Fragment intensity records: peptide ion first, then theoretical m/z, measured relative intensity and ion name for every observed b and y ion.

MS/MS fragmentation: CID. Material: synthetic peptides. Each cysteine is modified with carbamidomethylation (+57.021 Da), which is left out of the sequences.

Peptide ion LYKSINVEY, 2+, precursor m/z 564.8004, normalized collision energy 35
{182.081, 30} "y1"
{277.155, 18} "b2"
{311.124, 20} "y2"
{405.250, 11} "b3"
{410.192, 16} "y3"
{474.263, 66} "b8++"
{492.282, 4} "b4"
{508.258, 1} "y8++"
{524.235, 21} "y4"
{605.366, 28} "b5"
{637.319, 3} "y5"
{719.409, 21} "b6"
{724.351, 19} "y6"
{818.477, 78} "b7"
{852.446, 55} "y7"
{947.520, 100} "b8"
{1015.509, 4} "y8"

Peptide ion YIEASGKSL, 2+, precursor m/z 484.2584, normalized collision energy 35
{219.134, 6} "y2"
{277.155, 39} "b2"
{346.185, 2} "y7++"
{347.229, 2} "y3"
{375.195, 1} "b7++"
{402.727, 2} "y8++"
{404.250, 15} "y4"
{406.197, 15} "b3"
{418.711, 11} "b8++"
{477.234, 9} "b4"
{491.282, 11} "y5"
{562.320, 26} "y6"
{564.266, 7} "b5"
{691.362, 100} "y7"
{749.383, 8} "b7"
{804.446, 2} "y8"
{836.415, 6} "b8"

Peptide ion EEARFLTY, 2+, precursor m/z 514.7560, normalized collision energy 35
{182.081, 65} "y1"
{259.092, 3} "b2"
{283.129, 100} "y2"
{330.130, 1} "b3"
{396.213, 4} "y3"
{424.219, 51} "b7++"
{450.235, 1} "y7++"
{486.231, 20} "b4"
{543.281, 7} "y4"
{633.299, 2} "b5"
{699.382, 4} "y5"
{746.383, 27} "b6"
{770.420, 10} "y6"
{847.431, 34} "b7"
{899.462, 2} "y7"

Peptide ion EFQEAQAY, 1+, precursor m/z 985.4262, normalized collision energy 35
{381.177, 2} "y3"
{405.177, 3} "b3"
{452.214, 1} "y4"
{534.219, 4} "b4"
{581.257, 3} "y5"
{605.257, 21} "b5"
{709.315, 5} "y6"
{733.315, 35} "b6"
{804.352, 100} "b7"

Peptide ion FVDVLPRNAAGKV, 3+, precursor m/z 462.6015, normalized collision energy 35
{247.144, 13} "b2"
{362.171, 5} "b3"
{406.741, 9} "y8++"
{414.242, 10} "b7++"
{445.277, 9} "y5"
{512.817, 6} "y10++"
{570.330, 100} "y11++"
{570.812, 69} "b11++"
{574.324, 2} "b5"
{619.864, 8} "y12++"
{634.859, 3} "b12++"

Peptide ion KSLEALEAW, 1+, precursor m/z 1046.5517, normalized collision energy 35
{329.218, 2} "b3"
{458.261, 5} "b4"
{529.298, 9} "b5"
{642.382, 24} "b6"
{771.425, 48} "b7"
{842.462, 100} "b8"

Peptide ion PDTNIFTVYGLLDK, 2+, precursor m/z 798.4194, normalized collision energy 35
{262.140, 2} "y2"
{314.135, 6} "b3"
{375.224, 5} "y3"
{428.178, 8} "b4"
{488.308, 2} "y4"
{541.262, 27} "b5"
{545.329, 14} "y5"
{688.330, 10} "b6"
{692.380, 1} "y12++"
{708.393, 28} "y6"
{789.378, 49} "b7"
{807.461, 11} "y7"
{888.446, 5} "b8"
{908.509, 35} "y8"
{1051.510, 5} "b9"
{1055.577, 100} "y9"
{1108.531, 1} "b10"
{1168.661, 12} "y10"
{1221.615, 3} "b11"
{1282.704, 6} "y11"
{1334.699, 2} "b12"
{1383.752, 9} "y12"
{1449.726, 4} "b13"
{1498.779, 2} "y13"

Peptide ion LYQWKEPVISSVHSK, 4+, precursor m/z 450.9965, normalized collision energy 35
{186.106, 2} "y3++"
{234.145, 5} "y2"
{235.640, 1} "y4++"
{277.155, 21} "b2"
{279.156, 3} "y5++"
{318.519, 39} "y9+++"
{322.672, 22} "y6++"
{360.197, 4} "b5++"
{361.533, 5} "y10+++"
{371.204, 10} "y3"
{379.214, 31} "y7++"
{404.231, 5} "y11+++"
{405.213, 11} "b3"
{424.719, 17} "b6++"
{428.748, 5} "y8++"
{466.258, 28} "y12+++"
{470.272, 8} "y4"
{473.245, 10} "b7++"
{477.274, 48} "y9++"
{508.944, 100} "y13+++"
{522.779, 30} "b8++"
{541.796, 4} "y10++"
{552.291, 9} "b14+++"
{557.304, 29} "y5"
{563.298, 44} "y14+++"
{579.321, 9} "b9++"
{591.293, 8} "b4"
{605.843, 2} "y11++"
{644.336, 48} "y6"
{698.883, 10} "y12++"
{719.388, 3} "b5"
{757.420, 17} "y7"
{848.430, 8} "b6"
{1044.551, 3} "b8"

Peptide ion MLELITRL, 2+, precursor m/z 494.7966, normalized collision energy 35
{245.132, 25} "b2"
{288.203, 12} "y2"
{372.734, 5} "y6++"
{374.174, 19} "b3"
{389.251, 29} "y3"
{429.249, 100} "b7++"
{487.258, 15} "b4"
{502.335, 28} "y4"
{600.343, 18} "b5"
{615.419, 23} "y5"
{701.390, 6} "b6"
{744.461, 57} "y6"
{857.545, 21} "y7"

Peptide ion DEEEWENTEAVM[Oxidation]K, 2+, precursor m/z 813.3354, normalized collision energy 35
{245.077, 9} "b2"
{294.148, 38} "y2"
{374.119, 22} "b3"
{393.217, 31} "y3"
{464.254, 73} "y4"
{469.218, 2} "y8++"
{503.162, 47} "b4"
{562.258, 7} "y9++"
{593.296, 38} "y5"
{626.779, 7} "y10++"
{689.241, 56} "b5"
{691.301, 55} "y11++"
{694.344, 38} "y6"
{755.822, 5} "y12++"
{808.387, 2} "y7"
{818.284, 7} "b6"
{932.327, 15} "b7"
{937.430, 100} "y8"
{1033.375, 20} "b8"
{1123.509, 95} "y9"
{1162.417, 38} "b9"
{1233.454, 27} "b10"
{1252.551, 27} "y10"
{1332.523, 49} "b11"
{1381.594, 5} "y11"
{1479.558, 22} "b12"

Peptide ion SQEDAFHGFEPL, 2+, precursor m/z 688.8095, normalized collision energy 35
{216.098, 2} "b2"
{229.155, 32} "y2"
{345.140, 1} "b3"
{358.197, 4} "y3"
{460.167, 1} "b4"
{531.205, 2} "b5"
{574.736, 3} "b10++"
{623.262, 9} "b11++"
{645.293, 3} "y11++"
{678.273, 1} "b6"
{699.346, 5} "y6"
{815.332, 5} "b7"
{846.414, 6} "y7"
{872.353, 1} "b8"
{917.452, 4} "y8"
{1019.422, 23} "b9"
{1032.479, 6} "y9"
{1148.464, 100} "b10"
{1161.521, 12} "y10"

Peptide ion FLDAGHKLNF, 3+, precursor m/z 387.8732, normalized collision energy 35
{166.086, 3} "y1"
{261.160, 10} "b2"
{329.687, 2} "y5++"
{358.198, 3} "y6++"
{376.187, 7} "b3"
{393.716, 5} "y7++"
{451.230, 100} "y8++"
{498.767, 3} "b9++"
{507.772, 27} "y9++"
{521.308, 1} "y4"